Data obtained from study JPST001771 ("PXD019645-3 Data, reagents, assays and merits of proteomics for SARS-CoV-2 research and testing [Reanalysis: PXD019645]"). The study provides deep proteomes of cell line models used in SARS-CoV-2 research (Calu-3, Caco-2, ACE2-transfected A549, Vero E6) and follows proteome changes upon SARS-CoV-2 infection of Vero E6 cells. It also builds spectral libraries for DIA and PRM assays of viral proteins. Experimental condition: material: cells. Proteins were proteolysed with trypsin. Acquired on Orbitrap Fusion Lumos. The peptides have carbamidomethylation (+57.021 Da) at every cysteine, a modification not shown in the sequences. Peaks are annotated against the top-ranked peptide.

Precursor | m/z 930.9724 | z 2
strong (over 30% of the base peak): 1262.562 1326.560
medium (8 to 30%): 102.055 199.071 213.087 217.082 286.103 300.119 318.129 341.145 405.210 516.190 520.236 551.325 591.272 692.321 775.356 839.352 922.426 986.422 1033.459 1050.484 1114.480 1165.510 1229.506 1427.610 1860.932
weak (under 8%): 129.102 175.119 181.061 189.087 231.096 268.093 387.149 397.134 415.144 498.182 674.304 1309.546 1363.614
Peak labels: a1+ (102.055); y1-H2O+ (129.102); a2+ (231.096); precursor+ (1860.932)
Ranked matches:
1. EEATKEEEAIKEEVVK (confidence 60%)
2. something unlisted (confidence 40%)
Neutral mass: 1859.930 Da